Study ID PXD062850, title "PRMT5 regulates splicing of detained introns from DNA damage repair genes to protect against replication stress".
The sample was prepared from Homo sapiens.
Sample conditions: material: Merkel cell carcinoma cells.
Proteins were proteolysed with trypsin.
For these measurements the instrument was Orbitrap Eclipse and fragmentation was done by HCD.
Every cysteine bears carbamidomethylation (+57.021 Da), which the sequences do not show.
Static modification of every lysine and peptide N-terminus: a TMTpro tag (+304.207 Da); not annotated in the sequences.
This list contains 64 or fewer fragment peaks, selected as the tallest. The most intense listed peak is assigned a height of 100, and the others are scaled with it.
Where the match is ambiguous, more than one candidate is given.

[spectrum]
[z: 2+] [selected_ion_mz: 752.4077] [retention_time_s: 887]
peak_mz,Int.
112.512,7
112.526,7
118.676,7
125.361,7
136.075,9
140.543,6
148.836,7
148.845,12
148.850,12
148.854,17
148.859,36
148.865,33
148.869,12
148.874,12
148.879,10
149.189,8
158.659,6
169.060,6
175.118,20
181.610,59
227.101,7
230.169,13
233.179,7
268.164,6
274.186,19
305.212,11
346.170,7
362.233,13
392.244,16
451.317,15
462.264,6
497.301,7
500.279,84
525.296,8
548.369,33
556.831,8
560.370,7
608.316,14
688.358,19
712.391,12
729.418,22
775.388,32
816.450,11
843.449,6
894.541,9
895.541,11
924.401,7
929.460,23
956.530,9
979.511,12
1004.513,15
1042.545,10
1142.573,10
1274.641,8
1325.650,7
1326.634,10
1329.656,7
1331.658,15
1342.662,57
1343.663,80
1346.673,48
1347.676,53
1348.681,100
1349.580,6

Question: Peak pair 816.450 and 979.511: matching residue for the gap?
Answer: That is a gap of 163.061, so it matches tyrosine (Y) (residue mass 163.063).

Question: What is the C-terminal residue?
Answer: Arginine (R).

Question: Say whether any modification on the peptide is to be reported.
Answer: No.

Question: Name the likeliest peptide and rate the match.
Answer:
- GYYSPGIVSTR 99%

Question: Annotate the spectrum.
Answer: 136.075 is imm. Y; 175.118 is y(1); 305.212 is whole tag; 346.170 is y(3)-NH3; 362.233 is b(1); 462.264 is y(4); 497.301 is a(2); 525.296 is b(2); 688.358 is b(3); 712.391 is y(7)-NH3; 729.418 is y(7); 775.388 is b(4); 816.450 is y(8); 929.460 is b(6); 979.511 is y(9); 1042.545 is b(7); 1142.573 is y(10)

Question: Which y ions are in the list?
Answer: y1, y4, y7, y8, y9 and y10.

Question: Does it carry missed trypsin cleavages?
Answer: None.

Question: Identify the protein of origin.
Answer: General transcription factor 3C polypeptide 1 (GTF3C1, Q12789), residues 1650 to 1660.

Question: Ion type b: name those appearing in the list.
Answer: b1, b2, b3, b4, b6 and b7.